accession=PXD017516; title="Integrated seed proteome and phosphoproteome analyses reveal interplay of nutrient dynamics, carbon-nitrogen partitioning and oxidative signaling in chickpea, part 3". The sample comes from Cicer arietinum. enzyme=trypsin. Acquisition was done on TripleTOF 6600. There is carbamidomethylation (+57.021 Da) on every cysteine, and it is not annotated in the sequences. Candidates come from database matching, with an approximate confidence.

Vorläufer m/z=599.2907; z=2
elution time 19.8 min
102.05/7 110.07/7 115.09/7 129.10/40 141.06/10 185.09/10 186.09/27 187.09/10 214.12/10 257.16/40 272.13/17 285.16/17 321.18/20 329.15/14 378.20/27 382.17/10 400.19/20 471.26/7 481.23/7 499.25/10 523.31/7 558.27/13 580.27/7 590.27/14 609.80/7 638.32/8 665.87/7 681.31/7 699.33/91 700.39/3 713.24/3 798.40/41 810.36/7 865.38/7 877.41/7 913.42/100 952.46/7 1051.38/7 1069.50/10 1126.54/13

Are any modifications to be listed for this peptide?
No, none.

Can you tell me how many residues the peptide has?
13 residues long.

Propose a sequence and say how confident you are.
AGGVDVTGYGSSK
Estimated probability: 99%
Alternatives: none close

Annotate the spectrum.
129.10 (y1-H2O+); 186.09 (b3+); 214.12 (int. GGV); 257.16 (a4+); 272.13 (int. GVD); 285.16 (b4+); 321.18 (y3+); 378.20 (y4+); 382.17 (b5-H2O+); 400.19 (b5+); 471.26 (a6+); 481.23 (b6-H2O+); 499.25 (b6+); 580.27 (y6-H2O+); 681.31 (y7-H2O+); 699.33 (y7+); 798.40 (y8+); 877.41 (b10+); 913.42 (y9+); 1069.50 (y11+); 1126.54 (y12+)